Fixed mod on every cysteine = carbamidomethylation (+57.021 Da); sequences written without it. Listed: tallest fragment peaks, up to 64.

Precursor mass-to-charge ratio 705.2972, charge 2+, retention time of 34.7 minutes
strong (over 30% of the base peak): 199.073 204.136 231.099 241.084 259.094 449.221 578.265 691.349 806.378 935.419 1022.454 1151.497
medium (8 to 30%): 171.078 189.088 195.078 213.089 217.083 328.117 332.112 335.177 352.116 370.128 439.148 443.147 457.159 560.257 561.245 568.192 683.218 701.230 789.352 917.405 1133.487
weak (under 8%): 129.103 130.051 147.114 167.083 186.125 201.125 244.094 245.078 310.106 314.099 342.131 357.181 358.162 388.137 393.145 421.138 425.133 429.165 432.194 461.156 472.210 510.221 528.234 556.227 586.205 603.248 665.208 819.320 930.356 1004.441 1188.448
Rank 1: EEESEDIENMGK - 99%
Calculated mass: 1408.5664 Da
Matched intensity: 81%
Stretches of unproven order: none
Interpreted peaks: y1+ = 147.114 | y2+ = 204.136 | y3+ = 335.177 | y4+ = 449.221 | y5+ = 578.265 | y6+ = 691.349 | y7+ = 806.378 | y8+ = 935.419 | y9+ = 1022.454 | y10+ = 1151.497 | b2+ = 259.094 | b3+ = 388.137 | y1-H2O+ = 129.103 | y2-H2O+ = 186.125 | y4-NH3+ = 432.194 | y5-H2O+ = 560.257 | y7-NH3+ = 789.352 | y8-H2O+ = 917.405 | y9-H2O+ = 1004.441 | y10-H2O+ = 1133.487 | b2-H2O+ = 241.084 | b3-H2O+ = 370.128 | b4-H2O+ = 457.159 | b5-H2O+ = 586.205 | b6-H2O+ = 701.230 | b10-H2O+ = 1188.448 | a2+ = 231.099 | internal ES-CO = 189.088 | internal ES-H2O = 199.073 | internal ES = 217.083 | internal EN = 244.094 | internal ED = 245.078 | internal SED-H2O = 314.099 | internal SED = 332.112 | internal IEN = 357.181 | internal EDI = 358.162 | internal ESED = 461.156 | internal DIEN = 472.210

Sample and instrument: Sample species: Homo sapiens. Peptides were generated by digestion with trypsin. Fragmentation by HCD.